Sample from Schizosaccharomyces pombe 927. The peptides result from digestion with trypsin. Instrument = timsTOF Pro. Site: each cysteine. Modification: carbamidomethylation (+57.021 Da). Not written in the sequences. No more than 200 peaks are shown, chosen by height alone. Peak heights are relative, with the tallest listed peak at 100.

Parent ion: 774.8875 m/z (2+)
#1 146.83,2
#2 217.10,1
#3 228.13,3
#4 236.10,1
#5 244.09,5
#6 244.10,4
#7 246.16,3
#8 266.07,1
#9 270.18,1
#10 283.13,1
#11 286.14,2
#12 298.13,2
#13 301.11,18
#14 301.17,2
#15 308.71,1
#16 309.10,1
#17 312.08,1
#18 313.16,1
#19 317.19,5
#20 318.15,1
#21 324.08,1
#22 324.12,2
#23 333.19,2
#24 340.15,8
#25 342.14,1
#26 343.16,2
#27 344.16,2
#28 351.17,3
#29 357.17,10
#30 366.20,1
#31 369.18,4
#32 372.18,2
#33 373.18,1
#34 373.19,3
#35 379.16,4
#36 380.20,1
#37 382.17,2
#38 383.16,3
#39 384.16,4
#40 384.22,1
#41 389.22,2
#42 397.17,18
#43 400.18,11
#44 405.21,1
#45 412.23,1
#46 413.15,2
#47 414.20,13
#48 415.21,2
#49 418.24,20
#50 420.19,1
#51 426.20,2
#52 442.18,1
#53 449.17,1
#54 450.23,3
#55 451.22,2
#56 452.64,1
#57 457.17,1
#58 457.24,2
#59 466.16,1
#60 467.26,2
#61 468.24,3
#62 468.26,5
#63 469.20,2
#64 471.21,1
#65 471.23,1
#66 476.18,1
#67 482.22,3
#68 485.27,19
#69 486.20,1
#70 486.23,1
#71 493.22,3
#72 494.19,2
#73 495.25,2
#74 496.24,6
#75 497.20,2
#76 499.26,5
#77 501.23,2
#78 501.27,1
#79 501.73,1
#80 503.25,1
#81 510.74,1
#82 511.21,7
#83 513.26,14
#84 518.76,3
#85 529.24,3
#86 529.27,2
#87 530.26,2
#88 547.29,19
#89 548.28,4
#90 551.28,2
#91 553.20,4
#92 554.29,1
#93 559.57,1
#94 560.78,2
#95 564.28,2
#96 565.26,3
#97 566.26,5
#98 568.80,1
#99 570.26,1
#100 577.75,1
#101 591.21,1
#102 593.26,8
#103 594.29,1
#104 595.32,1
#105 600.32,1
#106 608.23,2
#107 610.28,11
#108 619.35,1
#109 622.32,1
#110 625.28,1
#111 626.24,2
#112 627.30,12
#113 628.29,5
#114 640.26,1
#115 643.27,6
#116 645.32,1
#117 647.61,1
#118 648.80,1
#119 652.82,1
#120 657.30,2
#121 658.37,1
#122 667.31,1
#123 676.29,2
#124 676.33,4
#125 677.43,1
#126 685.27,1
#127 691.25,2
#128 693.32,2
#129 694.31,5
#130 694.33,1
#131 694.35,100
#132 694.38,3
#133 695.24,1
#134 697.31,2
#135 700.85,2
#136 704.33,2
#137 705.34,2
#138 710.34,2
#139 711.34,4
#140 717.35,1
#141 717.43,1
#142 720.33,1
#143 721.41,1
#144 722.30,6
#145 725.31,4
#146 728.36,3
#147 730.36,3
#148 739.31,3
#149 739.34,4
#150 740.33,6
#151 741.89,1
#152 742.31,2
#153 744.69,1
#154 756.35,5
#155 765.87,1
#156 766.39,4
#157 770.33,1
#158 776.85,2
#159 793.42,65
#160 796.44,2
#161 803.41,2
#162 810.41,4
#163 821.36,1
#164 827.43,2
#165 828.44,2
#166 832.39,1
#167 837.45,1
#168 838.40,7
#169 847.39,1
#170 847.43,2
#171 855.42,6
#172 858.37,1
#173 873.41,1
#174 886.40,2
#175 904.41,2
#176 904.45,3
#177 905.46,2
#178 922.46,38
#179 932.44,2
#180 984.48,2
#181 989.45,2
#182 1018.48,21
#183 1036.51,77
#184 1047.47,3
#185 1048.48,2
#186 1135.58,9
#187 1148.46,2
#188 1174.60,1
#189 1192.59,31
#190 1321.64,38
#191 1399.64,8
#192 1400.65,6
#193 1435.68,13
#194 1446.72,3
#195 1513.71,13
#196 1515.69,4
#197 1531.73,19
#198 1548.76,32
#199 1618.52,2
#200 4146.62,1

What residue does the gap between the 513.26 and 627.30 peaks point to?
The residue mass of asparagine (N) is 114.04, which matches the gap of 114.04.

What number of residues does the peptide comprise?
Residues: 14.

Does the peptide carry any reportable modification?
No, none to report.

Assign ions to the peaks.
- y(2) +AR, 246.16
- y(3) +A, 317.19
- y(4) +T, 418.24
- y(5) +E, 547.29
- y(6) +F, 694.35
- y(7) +V, 793.42
- y(8) +E, 922.46
- y(9) +N, 1036.51
- y(9)(2+), 518.76
- y(10) +V, 1135.58
- y(11) +G, 1192.59
- y(12) +E, 1321.64
- y(13) +N, 1435.68
- b(2) +LN, 228.13
- b(3) +E, 357.17
- b(4) +G, 414.20
- b(5) +V, 513.26
- b(6) +N, 627.30
- b(7) +E, 756.35
- b(8) +V, 855.42
- y(5)-18, 529.27
- y(5)-17, 530.26
- y(8)-18, 904.45
- y(9)-18, 1018.48
- y(11)-18, 1174.60
- y(12)-17(2+), 652.82
- b(3)-17, 340.15
- b(4)-17, 397.17
- b(5)-18, 495.25
- b(5)-17, 496.24
- b(6)-17, 610.28
- b(7)-17, 739.34
- b(8)-17, 838.40
- b(9)-18, 984.48
- a(5), 485.27
- a(7), 728.36
- a(8), 827.43
- prec-18(2+), 765.87
- prec, 1548.76
- int(EGV), 286.14
- int(NEG), 301.11
- int(NEGV), 400.18
- y(8)-18+i, 905.46

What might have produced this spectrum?
  LNEGVNEVFETAAR [firm, 99%]

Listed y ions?
y2, y3, y4, y5, y6, y7, y8, y9, y10, y11, y12 and y13.

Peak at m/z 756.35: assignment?
The ion b(7) gives the peak at m/z 756.35; it corresponds to the first 7 residues (LNEGVNE), charge 1+.